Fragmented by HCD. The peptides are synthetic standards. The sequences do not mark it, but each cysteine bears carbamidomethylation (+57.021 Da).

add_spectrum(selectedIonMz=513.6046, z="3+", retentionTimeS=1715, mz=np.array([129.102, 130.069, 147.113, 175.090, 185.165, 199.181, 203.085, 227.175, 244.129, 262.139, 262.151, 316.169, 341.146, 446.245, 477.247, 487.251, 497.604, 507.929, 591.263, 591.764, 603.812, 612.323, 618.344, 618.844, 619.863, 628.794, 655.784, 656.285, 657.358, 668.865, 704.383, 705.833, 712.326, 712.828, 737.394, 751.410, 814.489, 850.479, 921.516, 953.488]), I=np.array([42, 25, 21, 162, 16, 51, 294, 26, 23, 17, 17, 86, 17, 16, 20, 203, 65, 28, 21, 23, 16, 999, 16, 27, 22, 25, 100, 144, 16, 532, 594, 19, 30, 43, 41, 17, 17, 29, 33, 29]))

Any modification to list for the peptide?
Negative.

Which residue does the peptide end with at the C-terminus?
That is lysine (K).

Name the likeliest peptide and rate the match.
1) MALPRPSEAVPQDK (99%)

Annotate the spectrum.
* 129.102 = y1-H2O
* 147.113 = y1
* 175.090 = a2
* 203.085 = b2
* 244.129 = y4++
* 262.139 = y2
* 316.169 = b3
* 341.146 = int PQD
* 446.245 = y12+++
* 477.247 = b9++
* 487.251 = y4
* 507.929 = p-NH3+++
* 603.812 = y11-NH3++
* 612.323 = y11++
* 657.358 = y6
* 668.865 = y12++
* 704.383 = y13++
* 953.488 = b9